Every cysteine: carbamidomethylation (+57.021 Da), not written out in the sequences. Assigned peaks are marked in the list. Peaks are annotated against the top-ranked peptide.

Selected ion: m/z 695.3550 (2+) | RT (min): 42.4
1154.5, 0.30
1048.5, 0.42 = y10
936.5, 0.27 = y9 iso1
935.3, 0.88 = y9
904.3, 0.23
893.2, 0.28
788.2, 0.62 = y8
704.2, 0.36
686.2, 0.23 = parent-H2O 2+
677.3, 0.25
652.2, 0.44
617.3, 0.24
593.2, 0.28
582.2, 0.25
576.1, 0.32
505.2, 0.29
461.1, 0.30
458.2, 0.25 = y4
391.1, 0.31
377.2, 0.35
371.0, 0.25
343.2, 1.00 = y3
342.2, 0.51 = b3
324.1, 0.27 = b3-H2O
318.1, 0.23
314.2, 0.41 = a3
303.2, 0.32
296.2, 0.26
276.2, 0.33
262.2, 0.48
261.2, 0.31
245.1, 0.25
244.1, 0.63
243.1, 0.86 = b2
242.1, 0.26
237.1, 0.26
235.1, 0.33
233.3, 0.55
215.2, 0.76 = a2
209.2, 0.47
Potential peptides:
  EIVIFGSADDPAR | 0.99
Formula: C61H96N16O21
Calculated mass: 1388.6936 Da
Error: +1.3 ppm
Intensity explained: 42%
Backbone bonds with an ion: 6 of 12
Protein: Uncharacterized protein YyaL (yyaL, P37512)
Neutral mass: 1388.695 Da

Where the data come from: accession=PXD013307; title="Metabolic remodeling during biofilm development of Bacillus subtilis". The biological source of the sample is Bacillus subtilis subsp. subtilis NCIB 3610 = ATCC 6051 = DSM 10. Experimental condition: strain: NCIB 3610; material: pellicle biofilm cells; time: 28 h. Protease used: trypsin. For these spectra the fragmentation method was HCD. Fragment masses are of low resolution, good to about 0.5 m/z.